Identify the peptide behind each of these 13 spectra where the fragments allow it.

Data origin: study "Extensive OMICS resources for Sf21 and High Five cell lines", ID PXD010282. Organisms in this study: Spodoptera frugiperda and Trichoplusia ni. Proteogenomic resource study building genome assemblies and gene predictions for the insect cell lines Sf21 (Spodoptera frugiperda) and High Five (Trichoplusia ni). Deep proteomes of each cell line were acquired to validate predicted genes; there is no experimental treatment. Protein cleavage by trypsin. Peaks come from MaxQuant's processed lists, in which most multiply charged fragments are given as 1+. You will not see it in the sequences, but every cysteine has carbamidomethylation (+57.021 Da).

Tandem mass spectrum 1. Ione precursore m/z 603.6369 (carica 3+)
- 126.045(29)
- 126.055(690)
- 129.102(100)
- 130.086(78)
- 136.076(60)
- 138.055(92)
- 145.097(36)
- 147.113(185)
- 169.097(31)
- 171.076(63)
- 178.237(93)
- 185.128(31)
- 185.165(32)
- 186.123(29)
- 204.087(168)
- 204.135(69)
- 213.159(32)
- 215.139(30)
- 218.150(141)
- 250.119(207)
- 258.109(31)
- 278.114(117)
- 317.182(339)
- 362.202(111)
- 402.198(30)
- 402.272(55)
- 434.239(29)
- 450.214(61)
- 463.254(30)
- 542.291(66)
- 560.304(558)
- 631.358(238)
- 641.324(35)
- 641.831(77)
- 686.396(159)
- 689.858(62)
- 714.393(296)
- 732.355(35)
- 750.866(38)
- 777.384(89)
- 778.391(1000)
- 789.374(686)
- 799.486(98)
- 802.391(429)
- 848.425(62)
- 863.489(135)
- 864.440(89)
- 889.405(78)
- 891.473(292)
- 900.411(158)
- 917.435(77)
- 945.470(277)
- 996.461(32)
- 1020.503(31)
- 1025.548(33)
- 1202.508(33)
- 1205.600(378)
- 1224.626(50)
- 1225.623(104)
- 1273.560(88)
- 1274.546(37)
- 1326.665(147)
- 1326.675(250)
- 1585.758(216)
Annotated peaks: y1 +K at 147.113, y2 +G at 204.135, y4 +GT at 362.202, y5 +T at 463.254, y6 +P at 560.304, y8 +GD at 732.355, y9 +G at 789.374, y10 +Q at 917.435, b2 +VI at 213.159, b5 +RDF at 631.358, b6 +M(ox) at 778.391, b7 +I at 891.473, y1-H2O at 129.102, y1-NH3 at 130.086, y2-H2O at 186.123, y6-H2O at 542.291, y10-NH3 at 900.411, y10-H2O^2+ at 450.214, b6-CH4SO at 714.393, a2 at 185.165
Assignment: VIRDFM(ox)IQGGDPTGTGK picked at isotope +1 (99%)
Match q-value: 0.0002

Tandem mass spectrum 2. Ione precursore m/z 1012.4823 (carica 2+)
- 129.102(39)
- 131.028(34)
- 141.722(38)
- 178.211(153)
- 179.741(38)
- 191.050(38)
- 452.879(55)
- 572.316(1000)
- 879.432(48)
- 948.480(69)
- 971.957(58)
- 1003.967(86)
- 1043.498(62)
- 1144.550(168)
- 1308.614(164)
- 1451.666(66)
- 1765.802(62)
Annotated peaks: y5 at 572.316, y9 at 1043.498, y10 +T at 1144.550, y15 at 1765.802, b12 at 1451.666
Assignment: KEICNAYTELNDPATQR picked at isotope +1 (90%)
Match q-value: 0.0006

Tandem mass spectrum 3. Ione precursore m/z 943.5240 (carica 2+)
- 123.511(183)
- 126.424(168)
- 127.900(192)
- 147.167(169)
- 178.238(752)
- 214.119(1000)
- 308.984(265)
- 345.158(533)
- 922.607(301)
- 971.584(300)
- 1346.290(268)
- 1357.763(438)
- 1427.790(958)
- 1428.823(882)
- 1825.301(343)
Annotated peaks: y8 at 971.584, y14 at 1427.790, b2 +VN at 214.119, b3 +M at 345.158
Assignment: VNMIAGGTGITPMLQLIR picked at isotope +1 (60%); or none of these (40%)

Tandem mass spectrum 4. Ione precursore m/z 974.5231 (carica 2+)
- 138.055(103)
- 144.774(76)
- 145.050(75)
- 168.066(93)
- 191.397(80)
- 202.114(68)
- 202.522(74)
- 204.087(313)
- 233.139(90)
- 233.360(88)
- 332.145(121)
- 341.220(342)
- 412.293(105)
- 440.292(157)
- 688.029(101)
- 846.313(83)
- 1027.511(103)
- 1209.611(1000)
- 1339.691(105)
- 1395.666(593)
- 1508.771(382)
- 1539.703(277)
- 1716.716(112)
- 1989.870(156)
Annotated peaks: y3 +PTD at 332.145, y11 at 1209.611, y13 +GE at 1395.666, y14 +I at 1508.771, b3 +IIN at 341.220, b4 +V at 440.292, a4 at 412.293
Assignment: IINVIGEPIDERGPIPTD (90%)
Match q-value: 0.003

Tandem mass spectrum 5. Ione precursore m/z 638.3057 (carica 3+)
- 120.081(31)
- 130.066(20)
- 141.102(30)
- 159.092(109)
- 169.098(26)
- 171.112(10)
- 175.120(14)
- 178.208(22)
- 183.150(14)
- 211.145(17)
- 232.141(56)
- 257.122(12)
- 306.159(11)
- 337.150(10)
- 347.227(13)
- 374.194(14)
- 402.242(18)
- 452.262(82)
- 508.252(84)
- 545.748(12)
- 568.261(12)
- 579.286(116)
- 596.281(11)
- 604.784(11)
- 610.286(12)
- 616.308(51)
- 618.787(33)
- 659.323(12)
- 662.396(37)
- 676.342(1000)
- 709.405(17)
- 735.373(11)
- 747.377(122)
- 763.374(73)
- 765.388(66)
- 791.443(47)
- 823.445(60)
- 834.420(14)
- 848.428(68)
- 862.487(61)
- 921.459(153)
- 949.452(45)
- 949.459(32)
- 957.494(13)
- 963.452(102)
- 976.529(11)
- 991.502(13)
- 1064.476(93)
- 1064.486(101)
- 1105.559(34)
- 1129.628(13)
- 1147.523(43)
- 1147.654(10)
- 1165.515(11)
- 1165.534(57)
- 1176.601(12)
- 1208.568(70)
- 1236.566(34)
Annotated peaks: y1 +R at 175.120, y2 +G at 232.141, y4 +FE at 508.252, y5 +A at 579.286, y6 +P at 676.342, y7 +A at 747.377, y7^2+ at 374.194, y8 +T at 848.428, y9 +D at 963.452, b5 at 616.308, b6 +F at 763.374, b7 +W at 949.452, b8 +D at 1064.476, b9 +T at 1165.534, b10 +A at 1236.566, b10^2+ at 618.787, y6-NH3 at 659.323, b9-H2O at 1147.523, a7 at 921.459, a10 at 1208.568, internal AP-CO at 141.102, internal AP at 169.098, F immonium at 120.081, W immonium at 159.092
Assignment: SKRDEFWDTAPAFEGR picked at isotope +1 (99%)
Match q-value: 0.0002

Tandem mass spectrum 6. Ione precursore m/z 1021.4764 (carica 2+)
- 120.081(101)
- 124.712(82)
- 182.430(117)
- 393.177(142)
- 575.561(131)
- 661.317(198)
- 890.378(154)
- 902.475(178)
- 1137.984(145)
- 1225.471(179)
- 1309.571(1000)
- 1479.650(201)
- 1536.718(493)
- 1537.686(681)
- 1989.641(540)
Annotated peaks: y5 at 661.317, y7 +NN(deam) at 890.378, y12 at 1309.571, y14 +GL at 1479.650, y15 +G at 1536.718, b4 at 393.177, F immonium at 120.081
Assignment: SAFSLGGLGSGFANN(deam)EDELR (80%); or SAFSLGGLGSGFAN(deam)NEDELR (10%)

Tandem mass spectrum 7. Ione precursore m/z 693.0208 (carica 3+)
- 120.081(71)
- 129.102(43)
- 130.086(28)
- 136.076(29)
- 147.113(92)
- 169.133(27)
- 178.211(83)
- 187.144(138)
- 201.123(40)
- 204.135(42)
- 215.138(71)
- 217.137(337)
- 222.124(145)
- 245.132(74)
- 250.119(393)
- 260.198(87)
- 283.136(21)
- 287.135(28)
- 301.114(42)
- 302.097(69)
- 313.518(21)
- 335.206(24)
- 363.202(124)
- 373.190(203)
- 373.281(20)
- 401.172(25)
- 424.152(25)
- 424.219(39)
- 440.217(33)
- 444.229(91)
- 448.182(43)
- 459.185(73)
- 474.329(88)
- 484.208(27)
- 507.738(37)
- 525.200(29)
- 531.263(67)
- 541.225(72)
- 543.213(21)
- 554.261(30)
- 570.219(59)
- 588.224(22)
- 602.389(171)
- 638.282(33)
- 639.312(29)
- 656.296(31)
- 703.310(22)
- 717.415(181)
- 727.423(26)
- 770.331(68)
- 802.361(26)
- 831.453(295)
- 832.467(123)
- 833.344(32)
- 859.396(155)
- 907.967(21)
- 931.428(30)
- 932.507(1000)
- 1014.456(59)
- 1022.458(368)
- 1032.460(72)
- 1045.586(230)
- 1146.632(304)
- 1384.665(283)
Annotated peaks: y1 +K at 147.113, y2 +L at 260.198, y3 +I at 373.281, y3^2+ at 187.144, y4 +T at 474.329, y6 +GA at 602.389, y7 +D at 717.415, y8 +N at 831.453, y9 +T at 932.507, y10 +I at 1045.586, y11 +T at 1146.632, b2 +MI at 245.132, b3 +Q at 373.190, b4 +A at 444.229, b5 +S at 531.263, b7 +N(deam)G at 703.310, b9 +EV at 931.428, b10 +T at 1032.460, y1-H2O at 129.102, y1-NH3 at 130.086, y18-H2O^2+ at 907.967, b10-H2O at 1014.456, a2 at 217.137, internal VT at 201.123, internal TI at 215.138, internal QAS at 287.135, internal N(deam)GE at 302.097
Assignment: MIQASN(deam)GEVTITNDGATILK (95%)
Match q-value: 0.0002

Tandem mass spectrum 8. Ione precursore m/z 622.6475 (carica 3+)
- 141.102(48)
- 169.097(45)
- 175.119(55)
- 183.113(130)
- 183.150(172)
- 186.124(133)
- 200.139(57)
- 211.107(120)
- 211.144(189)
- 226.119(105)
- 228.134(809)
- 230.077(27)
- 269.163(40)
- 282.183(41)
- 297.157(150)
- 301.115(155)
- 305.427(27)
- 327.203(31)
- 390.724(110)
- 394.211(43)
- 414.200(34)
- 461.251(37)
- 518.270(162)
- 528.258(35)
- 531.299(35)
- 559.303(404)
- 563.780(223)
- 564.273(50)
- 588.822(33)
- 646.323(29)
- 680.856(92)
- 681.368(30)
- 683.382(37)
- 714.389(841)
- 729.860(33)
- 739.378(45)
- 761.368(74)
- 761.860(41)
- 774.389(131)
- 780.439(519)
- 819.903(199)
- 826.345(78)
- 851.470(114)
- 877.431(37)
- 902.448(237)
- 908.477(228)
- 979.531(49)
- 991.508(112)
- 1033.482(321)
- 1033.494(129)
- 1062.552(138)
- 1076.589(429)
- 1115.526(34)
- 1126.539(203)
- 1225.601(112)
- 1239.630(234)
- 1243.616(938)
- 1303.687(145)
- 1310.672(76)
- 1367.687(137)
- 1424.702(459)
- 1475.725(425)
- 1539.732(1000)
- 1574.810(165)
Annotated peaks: y1 +R at 175.119, y5 at 461.251, y6 +G at 518.270, y8 +PV at 714.389, y10 +GH at 908.477, y11^2+ +M(ox) at 528.258, y12 +A at 1126.539, y12^2+ at 563.780, y13 +I at 1239.630, y14 +A at 1310.672, y15 +G at 1367.687, y16 +G at 1424.702, y17 +N(deam) at 1539.732, y18^2+ +V at 819.903, b2 +LN at 228.134, b3 +V at 327.203, y11-CH4SO at 991.508, y12-CH4SO at 1062.552, y15-CH4SO at 1303.687, y17-H2O^2+ at 761.368, y17-NH3^2+ at 761.860, y18-CH4SO at 1574.810, b2-NH3 at 211.107, b16-H2O^2+ at 729.860, a2 at 200.139, internal N(deam)GG at 230.077, internal N(deam)GGA at 301.115
Assignment: LNVN(deam)GGAIAM(ox)GHPVGASGAR (90%)

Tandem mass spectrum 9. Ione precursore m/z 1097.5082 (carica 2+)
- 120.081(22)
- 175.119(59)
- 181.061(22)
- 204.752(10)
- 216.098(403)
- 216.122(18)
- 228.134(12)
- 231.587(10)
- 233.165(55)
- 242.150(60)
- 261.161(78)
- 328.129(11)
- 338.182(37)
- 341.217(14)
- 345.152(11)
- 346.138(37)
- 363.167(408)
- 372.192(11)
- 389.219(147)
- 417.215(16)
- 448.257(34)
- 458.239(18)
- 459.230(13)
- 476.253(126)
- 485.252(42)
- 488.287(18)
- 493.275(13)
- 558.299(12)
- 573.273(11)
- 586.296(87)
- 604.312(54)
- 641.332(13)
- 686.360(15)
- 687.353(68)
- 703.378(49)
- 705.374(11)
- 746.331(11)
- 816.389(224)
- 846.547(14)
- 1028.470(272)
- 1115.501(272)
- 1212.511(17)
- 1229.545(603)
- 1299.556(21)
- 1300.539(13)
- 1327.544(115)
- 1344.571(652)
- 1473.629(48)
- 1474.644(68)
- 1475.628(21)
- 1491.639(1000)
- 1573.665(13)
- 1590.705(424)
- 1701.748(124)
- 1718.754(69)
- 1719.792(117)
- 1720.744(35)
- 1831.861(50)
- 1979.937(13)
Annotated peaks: y1 +R at 175.119, y2 +Y at 338.182, y3 +F at 485.252, y4 +T at 586.296, y5 +T at 687.353, y6 +E at 816.389, y8 +PD at 1028.470, y9 +S at 1115.501, y10 +N at 1229.545, y11 +N(deam) at 1344.571, y12 +F at 1491.639, y12^2+ at 746.331, y13 +V at 1590.705, y14 +Q at 1718.754, y15 +L at 1831.861, b2 +SQ at 216.098, b3 +F at 363.167, b4 +L at 476.253, b5 +Q at 604.312, b6 +V at 703.378, y10-NH3 at 1212.511, y11-NH3 at 1327.544, y12-H2O at 1473.629, y14-NH3 at 1701.748, b3-NH3 at 346.138, b4-H2O at 458.239, a4 at 448.257, internal QV at 228.134, internal FL-CO at 233.165, internal LQ at 242.150, internal FL at 261.161, internal LQV at 341.217, internal QFL at 389.219, internal FLQV at 488.287, F immonium at 120.081, y12-H2O isotope at 1474.644
Assignment: SQFLQVFN(deam)NSPDETTFYR (99%)
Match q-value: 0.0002

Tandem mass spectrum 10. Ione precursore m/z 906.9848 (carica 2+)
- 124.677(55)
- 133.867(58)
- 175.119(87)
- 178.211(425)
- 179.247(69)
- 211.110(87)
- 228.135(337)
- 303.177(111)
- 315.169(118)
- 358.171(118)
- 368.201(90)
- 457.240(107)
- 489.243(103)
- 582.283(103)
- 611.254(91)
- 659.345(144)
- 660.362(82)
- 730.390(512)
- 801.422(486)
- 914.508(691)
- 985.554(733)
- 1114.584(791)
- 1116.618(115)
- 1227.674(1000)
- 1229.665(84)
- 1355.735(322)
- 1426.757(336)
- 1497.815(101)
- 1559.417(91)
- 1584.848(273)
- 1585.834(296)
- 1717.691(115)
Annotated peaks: y1 +R at 175.119, y3 +AG at 303.177, y5 +GE at 489.243, y7 +AV at 659.345, y8 +A at 730.390, y9 +A at 801.422, y10 +L at 914.508, y11 +A at 985.554, y12 +E at 1114.584, y13 +L at 1227.674, y14 +Q at 1355.735, y15 +A at 1426.757, y16 +A at 1497.815, y17 +S at 1584.848, b2 +VQ at 228.135, b3 +S at 315.169, b5 +AA at 457.240, b2-NH3 at 211.110, internal QSAA at 358.171
Assignment: VQSAAQLEALAAAVGEAGR picked at isotope +1 (99%)
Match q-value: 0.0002; Protein: Rab GTPase-binding effector protein 1 isoform X1 (LOC113502180, A0A7E5WFD3); Location: 276-294; Taxon: Trichoplusia ni

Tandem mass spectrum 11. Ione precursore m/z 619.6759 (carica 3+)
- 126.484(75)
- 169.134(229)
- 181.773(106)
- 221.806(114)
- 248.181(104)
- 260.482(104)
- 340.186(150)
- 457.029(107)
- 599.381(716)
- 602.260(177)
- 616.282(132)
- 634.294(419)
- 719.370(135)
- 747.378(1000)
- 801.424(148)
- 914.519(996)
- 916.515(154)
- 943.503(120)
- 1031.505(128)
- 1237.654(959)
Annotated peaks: y5 at 599.381, y8 +SEV at 914.519, b5 at 634.294, b6 +L at 747.378, b8 +PV at 943.503, b5-H2O at 616.282, internal PEL at 340.186
Assignment: QRFN(deam)SLPVSEVPELLK (70%); or Q(deam)RFNSLPVSEVPELLK (20%)

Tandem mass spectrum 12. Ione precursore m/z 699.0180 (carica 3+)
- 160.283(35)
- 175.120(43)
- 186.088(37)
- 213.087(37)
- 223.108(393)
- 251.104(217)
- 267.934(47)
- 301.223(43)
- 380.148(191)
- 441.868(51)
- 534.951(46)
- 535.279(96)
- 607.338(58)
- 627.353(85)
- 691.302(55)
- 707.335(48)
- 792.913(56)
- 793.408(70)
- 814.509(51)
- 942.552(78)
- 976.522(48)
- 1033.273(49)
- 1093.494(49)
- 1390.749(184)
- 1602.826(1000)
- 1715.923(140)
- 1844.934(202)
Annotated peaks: y1 +R at 175.120, y4 +ERF at 607.338, y12 at 1390.749, y14 +PD at 1602.826, y15 +L at 1715.923, y16 +E at 1844.934, b2 +SY at 251.104, b3 +E at 380.148, y14-H2O^2+ at 792.913, y14-NH3^2+ at 793.408, a2 at 223.108, internal GQ at 186.088, internal PD at 213.087
Assignment: SYELPDGQVITIGN(deam)ERFR (75%); or none of these (25%)

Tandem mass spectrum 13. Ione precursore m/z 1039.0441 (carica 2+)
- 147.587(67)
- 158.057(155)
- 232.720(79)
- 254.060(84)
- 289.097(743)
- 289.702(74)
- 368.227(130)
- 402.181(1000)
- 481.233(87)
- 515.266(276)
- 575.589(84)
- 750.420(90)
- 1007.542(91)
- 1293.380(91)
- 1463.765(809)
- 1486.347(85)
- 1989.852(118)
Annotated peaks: y4 at 481.233, y7 +VGI at 750.420, y10 +GSI at 1007.542, y14 at 1463.765, b1 +(carb)-N at 158.057, b2 +M at 289.097, b3 +I at 402.181, b4 +I at 515.266
Assignment: (carb)-NMIIVPEMVGSIVGIYNGK (40%); or none of these (60%)